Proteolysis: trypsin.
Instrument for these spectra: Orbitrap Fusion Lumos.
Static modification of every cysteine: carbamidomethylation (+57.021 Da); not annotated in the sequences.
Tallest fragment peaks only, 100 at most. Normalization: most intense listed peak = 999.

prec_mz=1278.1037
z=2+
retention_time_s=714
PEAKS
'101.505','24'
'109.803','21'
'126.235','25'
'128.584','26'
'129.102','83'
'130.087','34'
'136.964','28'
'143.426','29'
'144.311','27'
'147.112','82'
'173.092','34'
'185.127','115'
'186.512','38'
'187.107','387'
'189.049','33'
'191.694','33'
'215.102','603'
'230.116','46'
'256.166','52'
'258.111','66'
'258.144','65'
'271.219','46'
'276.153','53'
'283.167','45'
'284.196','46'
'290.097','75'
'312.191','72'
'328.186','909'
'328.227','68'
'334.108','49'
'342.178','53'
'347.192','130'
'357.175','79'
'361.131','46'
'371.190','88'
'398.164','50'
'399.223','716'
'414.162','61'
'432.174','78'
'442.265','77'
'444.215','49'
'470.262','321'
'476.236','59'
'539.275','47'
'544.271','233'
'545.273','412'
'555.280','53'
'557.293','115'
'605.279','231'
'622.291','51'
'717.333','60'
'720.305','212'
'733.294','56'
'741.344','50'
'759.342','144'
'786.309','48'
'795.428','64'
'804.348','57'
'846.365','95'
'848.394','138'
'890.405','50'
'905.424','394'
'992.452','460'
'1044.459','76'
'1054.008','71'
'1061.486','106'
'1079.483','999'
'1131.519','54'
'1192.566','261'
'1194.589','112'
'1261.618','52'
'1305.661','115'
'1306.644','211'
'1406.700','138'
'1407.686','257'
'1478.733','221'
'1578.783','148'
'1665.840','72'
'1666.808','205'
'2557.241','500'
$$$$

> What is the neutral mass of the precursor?
2554.193 Da. Working: subtract the proton mass 1.00728 from the m/z, then multiply by 2.

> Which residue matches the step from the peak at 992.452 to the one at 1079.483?
The interval measures 87.031 and matches serine (S), residue mass 87.032.

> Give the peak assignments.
{"y1 +K": 147.11, "y2 +E": 276.15, "y3 +A": 347.19, "y4 +E": 476.24, "y5 +E": 605.28, "y6 +D": 720.31, "y7 +K": 848.39, "y8 +G": 905.42, "y9 +S": 992.45, "y10 +S": 1079.48, "y11 +L": 1192.57, "y12 +L": 1305.66, "y13 +T": 1406.70, "y15 +TA": 1578.78, "b2 +DV": 215.10, "b3 +L": 328.19, "b4 +A": 399.22, "b5 +A": 470.26, "b6 +S": 557.29, "b8 +SD": 759.34, "y1-H2O": 129.10, "y1-NH3": 130.09, "y2-H2O": 258.14, "y10-H2O": 1061.49, "b6-H2O": 539.28, "b8-H2O": 741.34, "a2": 187.11, "a5": 442.27, "internal TA": 173.09, "internal LA": 185.13, "internal LAA": 256.17, "internal VLA": 284.20, "internal SSD": 290.10, "internal SDM": 334.11}

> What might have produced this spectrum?
DVLAASSDMSTATLLSSGKDEEAEK [99%]

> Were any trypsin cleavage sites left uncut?
1; cleavage was missed after K19.

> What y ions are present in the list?
y1, y2, y3, y4, y5, y6, y7, y8, y9, y10, y11, y12, y13 and y15.

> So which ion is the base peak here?
Peak at m/z 1079.483, assigned y10: the last 10 residues (SSGKDEEAEK), charge 1+.